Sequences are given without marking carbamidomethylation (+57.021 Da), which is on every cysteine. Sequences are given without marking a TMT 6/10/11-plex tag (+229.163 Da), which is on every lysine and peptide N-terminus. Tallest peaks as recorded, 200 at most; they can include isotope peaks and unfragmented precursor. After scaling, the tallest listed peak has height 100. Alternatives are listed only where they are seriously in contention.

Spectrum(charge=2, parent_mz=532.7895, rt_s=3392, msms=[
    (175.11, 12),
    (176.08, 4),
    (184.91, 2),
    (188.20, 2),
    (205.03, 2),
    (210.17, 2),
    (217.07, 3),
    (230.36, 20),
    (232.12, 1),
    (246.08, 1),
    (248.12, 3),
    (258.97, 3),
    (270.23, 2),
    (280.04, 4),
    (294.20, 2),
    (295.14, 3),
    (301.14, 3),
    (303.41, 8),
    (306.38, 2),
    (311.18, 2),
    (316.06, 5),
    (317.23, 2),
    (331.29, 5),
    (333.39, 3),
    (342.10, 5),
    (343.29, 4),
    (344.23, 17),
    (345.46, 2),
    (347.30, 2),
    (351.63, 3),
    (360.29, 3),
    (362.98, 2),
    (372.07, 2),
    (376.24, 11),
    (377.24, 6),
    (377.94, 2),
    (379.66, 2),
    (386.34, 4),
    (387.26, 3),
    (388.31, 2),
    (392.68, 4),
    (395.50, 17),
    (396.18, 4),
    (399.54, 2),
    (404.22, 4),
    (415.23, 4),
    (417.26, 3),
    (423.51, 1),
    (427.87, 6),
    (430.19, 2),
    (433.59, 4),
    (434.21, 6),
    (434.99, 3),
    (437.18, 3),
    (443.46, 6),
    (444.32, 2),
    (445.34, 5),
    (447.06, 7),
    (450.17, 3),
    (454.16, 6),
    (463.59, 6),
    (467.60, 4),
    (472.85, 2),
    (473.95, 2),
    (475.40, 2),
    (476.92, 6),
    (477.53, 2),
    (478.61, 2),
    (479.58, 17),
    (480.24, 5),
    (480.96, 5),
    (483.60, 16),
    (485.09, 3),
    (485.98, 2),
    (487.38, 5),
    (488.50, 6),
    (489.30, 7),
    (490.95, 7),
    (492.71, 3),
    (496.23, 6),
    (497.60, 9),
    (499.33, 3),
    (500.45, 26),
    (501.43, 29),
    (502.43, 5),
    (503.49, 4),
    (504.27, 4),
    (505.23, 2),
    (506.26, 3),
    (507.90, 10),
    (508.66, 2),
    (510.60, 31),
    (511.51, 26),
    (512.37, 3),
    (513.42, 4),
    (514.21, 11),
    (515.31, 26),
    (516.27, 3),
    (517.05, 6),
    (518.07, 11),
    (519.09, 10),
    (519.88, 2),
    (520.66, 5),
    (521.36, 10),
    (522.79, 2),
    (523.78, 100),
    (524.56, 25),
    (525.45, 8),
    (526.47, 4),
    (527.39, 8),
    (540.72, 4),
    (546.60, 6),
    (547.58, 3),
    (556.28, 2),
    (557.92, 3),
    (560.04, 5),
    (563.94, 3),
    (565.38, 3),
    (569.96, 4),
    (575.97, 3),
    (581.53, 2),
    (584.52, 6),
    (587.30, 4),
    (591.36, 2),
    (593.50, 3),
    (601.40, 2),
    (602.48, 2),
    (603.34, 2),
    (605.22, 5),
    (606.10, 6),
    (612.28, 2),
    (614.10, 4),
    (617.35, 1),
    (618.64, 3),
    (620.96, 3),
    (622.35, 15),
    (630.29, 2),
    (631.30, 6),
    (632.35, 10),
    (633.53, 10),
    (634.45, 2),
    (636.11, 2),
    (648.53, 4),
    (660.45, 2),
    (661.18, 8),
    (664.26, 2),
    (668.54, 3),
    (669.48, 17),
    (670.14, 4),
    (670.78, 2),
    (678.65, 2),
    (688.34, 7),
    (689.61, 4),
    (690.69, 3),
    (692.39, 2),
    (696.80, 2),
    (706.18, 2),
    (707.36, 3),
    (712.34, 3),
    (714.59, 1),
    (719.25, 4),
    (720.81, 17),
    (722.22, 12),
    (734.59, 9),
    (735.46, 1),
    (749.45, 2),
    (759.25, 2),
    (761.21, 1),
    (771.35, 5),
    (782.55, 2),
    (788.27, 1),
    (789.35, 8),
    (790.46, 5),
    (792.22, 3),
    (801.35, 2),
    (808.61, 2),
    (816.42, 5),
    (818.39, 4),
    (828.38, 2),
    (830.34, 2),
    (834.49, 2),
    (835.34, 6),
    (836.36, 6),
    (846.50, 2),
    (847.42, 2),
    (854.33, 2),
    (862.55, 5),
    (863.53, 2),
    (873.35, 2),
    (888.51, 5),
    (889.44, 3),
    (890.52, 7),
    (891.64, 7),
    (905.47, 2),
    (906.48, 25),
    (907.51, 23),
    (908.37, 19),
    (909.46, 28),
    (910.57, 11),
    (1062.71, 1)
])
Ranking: {"NVGMGTTR": "98%"}
Modified residues: only the fixed ones; Elemental formula: C40[13C]4H78N13[15N]O14S; Mass error: -0.3 ppm; Matched intensity: 17%; Backbone bonds with an ion: 7 of 7; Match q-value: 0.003; Protein: CLIP-associating protein 1 (CLASP1, Q7Z460); Residues: 269-276; Organism: Homo sapiens; Residues the ladder does not order: none
Ions assigned: 175.11 [y(1)] | 344.23 [b(1)] | 500.45 [b(3)] | 523.78 [prec-H2O++] | 565.38 [y(5)] | 622.35 [y(6)] | 631.30 [b(4)] | 688.34 [b(5)] | 789.35 [b(6)] | 790.46 [b(6) isotope] | 890.52 [b(7)]

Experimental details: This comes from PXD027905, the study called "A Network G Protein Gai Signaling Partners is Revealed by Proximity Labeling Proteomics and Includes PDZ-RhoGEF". The sample analysed here came from Homo sapiens. Reduction with DTT, chloroacetamide alkylation, trypsin digestion, C18 desalting, TMT10plex labeling, pooled, high-pH reversed-phase fractionation into 8 fractions; nano-LC C18 50 cm, Orbitrap Fusion, multinotch SPS-MS3 quantitation. Digestion of the proteins employed trypsin. Instrument: Orbitrap Fusion, CID. Fragment tolerance: 0.5 m/z.